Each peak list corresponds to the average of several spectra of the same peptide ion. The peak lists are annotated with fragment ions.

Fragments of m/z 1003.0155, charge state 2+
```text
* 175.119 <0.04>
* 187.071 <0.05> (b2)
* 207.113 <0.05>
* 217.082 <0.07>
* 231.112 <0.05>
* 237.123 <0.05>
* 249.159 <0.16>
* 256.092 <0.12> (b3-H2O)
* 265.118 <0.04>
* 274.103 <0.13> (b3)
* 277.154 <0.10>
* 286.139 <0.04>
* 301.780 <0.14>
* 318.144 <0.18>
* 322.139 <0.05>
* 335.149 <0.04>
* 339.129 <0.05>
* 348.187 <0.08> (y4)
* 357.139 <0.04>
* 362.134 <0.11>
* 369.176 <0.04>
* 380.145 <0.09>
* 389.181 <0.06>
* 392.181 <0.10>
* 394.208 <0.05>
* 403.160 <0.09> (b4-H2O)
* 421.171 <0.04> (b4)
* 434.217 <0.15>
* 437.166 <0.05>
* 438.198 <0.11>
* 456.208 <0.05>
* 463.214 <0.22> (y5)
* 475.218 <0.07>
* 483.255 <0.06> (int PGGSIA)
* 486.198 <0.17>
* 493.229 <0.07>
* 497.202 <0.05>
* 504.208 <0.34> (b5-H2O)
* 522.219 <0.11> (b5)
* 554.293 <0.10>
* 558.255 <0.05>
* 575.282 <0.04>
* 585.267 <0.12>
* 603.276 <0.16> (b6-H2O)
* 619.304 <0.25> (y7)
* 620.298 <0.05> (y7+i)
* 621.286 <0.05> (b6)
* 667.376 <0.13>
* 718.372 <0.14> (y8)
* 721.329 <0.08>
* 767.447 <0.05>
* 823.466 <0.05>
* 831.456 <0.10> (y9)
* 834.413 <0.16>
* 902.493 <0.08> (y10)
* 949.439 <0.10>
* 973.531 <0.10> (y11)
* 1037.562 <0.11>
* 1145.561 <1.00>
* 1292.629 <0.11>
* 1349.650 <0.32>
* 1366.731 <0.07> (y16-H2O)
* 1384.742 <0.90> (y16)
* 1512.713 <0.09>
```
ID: DASFTVPGGSIAALVGVN[Deamidated]GSGK (0.99)
Modified residues: deamidation on N18
Elemental formula: C87H141N23O31
Bonds covered: 12 of 21
Residues the ladder does not order: D1-A2, P7-I11, G16-V17, G19-K22

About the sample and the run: The material is from Escherichia coli. The fragments were produced by HCD.